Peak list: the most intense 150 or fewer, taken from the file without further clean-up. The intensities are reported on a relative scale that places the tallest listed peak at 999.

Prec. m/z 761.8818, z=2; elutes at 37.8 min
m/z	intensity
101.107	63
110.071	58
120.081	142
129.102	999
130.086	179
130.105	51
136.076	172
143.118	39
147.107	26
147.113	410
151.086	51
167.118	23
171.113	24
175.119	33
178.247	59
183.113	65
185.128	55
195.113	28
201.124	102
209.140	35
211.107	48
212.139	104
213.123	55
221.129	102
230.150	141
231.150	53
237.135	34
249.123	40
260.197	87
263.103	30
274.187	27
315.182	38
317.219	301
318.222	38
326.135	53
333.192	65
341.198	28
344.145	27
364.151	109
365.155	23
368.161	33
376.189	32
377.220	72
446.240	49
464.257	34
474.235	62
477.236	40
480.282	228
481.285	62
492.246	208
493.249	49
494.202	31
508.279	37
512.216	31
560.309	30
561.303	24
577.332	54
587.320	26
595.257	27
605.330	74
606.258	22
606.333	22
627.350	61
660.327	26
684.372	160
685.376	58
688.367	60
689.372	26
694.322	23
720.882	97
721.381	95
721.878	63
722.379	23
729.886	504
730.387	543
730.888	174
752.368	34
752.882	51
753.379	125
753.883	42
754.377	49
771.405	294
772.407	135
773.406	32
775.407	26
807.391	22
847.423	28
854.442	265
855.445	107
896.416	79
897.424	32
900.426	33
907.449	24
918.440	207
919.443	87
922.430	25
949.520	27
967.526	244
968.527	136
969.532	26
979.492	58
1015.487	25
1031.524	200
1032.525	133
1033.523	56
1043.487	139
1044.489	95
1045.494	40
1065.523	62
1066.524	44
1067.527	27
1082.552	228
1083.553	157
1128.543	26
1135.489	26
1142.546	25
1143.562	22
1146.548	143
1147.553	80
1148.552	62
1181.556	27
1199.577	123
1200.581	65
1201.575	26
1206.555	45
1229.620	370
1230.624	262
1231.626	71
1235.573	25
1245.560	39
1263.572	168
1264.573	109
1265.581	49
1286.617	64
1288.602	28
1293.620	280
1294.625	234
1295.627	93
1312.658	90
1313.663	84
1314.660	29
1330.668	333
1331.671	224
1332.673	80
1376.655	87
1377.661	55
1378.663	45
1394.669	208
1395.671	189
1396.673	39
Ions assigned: 147.113: y(1) +K; 260.197: y(2) +I; 317.219: y(3) +G; 480.282: y(4) +Y; 627.350: y(5) +F; 684.372: y(6) +G; 771.405: y(7) +S; 918.440: y(8) +M[Oxidation]; 1031.524: y(9) +L; 1146.548: y(10) +D; 1293.620: y(11) +F; 1394.669: y(12) +T; 230.150: b(2) +KT; 377.220: b(3) +F; 492.246: b(4) +D; 605.330: b(5) +L; 752.368: b(6) +M[Oxidation]; 896.416: b(8) +SG; 1043.487: b(9) +F; 1206.555: b(10) +Y; 1263.572: b(11) +G; 1376.655: b(12) +I; 129.102: y(1)-H2O; 130.086: y(1)-NH3; 854.442: y(8)-CH4SO; 900.426: y(8)-H2O; 967.526: y(9)-CH4SO; 1082.552: y(10)-CH4SO; 1128.543: y(10)-H2O; 1229.620: y(11)-CH4SO; 1330.668: y(12)-CH4SO; 212.139: b(2)-H2O; 213.123: b(2)-NH3; 474.235: b(4)-H2O; 587.320: b(5)-H2O; 688.367: b(6)-CH4SO; 979.492: b(9)-CH4SO; 1142.546: b(10)-CH4SO; 1199.577: b(11)-CH4SO; 1245.560: b(11)-H2O; 1312.658: b(12)-CH4SO; 101.107: a(1); 577.332: a(5); 1015.487: a(9); 1235.573: a(11); 729.886: parent-CH4SO++; 752.882: parent-H2O++; 143.118: GI-CO internal; 171.113: GI internal; 221.129: TF-CO internal; 249.123: TF internal; 263.103: FD internal; 364.151: TFD internal; 368.161: GFY internal; 376.189: FDL internal; 477.236: TFDL internal; 120.081: Imm-F; 136.076: Imm-Y; 130.105: y(1)-H2O isotope; 318.222: y(3) isotope; 365.155: TFD internal isotope; 481.285: y(4) isotope; 493.249: b(4) isotope; 606.333: b(5) isotope; 685.376: y(6) isotope; 689.372: b(6)-CH4SO isotope; 730.387: parent-CH4SO++ isotope; 730.888: parent-CH4SO++ 2nd isotope; 772.407: y(7) isotope; 773.406: y(7) 2nd isotope; 855.445: y(8)-CH4SO isotope; 897.424: b(8) isotope; 919.443: y(8) isotope; 968.527: y(9)-CH4SO isotope; 969.532: y(9)-CH4SO 2nd isotope; 1032.525: y(9) isotope; 1033.523: y(9) 2nd isotope; 1044.489: b(9) isotope; 1045.494: b(9) 2nd isotope; 1083.553: y(10)-CH4SO isotope; 1147.553: y(10) isotope; 1148.552: y(10) 2nd isotope; 1200.581: b(11)-CH4SO isotope; 1201.575: b(11)-CH4SO 2nd isotope; 1230.624: y(11)-CH4SO isotope; 1231.626: y(11)-CH4SO 2nd isotope; 1264.573: b(11) isotope; 1265.581: b(11) 2nd isotope; 1294.625: y(11) isotope; 1295.627: y(11) 2nd isotope; 1313.663: b(12)-CH4SO isotope; 1314.660: b(12)-CH4SO 2nd isotope; 1331.671: y(12)-CH4SO isotope; 1332.673: y(12)-CH4SO 2nd isotope; 1377.661: b(12) isotope; 1378.663: b(12) 2nd isotope; 1395.671: y(12) isotope; 1396.673: y(12) 2nd isotope
Sequence: KTFDLM[Oxidation]SGFYGIK
Posterior probability: 99%
Formula: C71H107N15O20S
Precursor error: -3.1 ppm
Matched intensity: 85%
Backbone bonds with an ion: 12 of 12
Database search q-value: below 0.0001

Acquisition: Source organism: Prevotella intermedia ATCC 25611 = DSM 20706. Sample conditions: strain: ATCC 25611. Digestion protease: trypsin. The peptides were measured on Orbitrap Fusion Lumos.